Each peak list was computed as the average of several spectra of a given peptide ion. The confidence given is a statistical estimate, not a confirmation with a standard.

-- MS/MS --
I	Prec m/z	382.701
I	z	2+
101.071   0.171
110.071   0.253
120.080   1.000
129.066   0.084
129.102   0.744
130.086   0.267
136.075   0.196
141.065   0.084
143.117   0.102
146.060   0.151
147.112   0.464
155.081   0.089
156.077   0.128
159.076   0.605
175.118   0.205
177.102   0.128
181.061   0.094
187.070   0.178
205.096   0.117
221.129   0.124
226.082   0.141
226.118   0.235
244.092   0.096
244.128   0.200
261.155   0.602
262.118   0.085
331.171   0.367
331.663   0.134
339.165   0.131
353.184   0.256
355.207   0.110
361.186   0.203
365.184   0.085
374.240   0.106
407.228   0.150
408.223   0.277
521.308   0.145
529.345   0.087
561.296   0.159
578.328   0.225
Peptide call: N[Deamidated]AGFINK
Estimated confidence: 99%
PTMs: deamidation on N1; Formula: C34H53N9O11; Monoisotopic mass: 763.3865 Da; Explained intensity: 60%; Organism: Escherichia coli
Explained peaks: 101.071 = int. AG-CO, 120.080 = imm(F), 129.066 = int. AG, 129.102 = y1-H2O+, 130.086 = y1-NH3+, 147.112 = y1+, 159.076 = a2+, 177.102 = int. GF-CO, 187.070 = b2+, 205.096 = int. GF, 226.082 = b3-H2O+, 244.092 = b3+, 244.128 = y2-NH3+, 261.155 = y2+, 374.240 = y3+, 521.308 = y4+, 561.296 = y5-NH3+, 578.328 = y5+

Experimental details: Origin (species): Escherichia coli. Method used for fragmentation: HCD.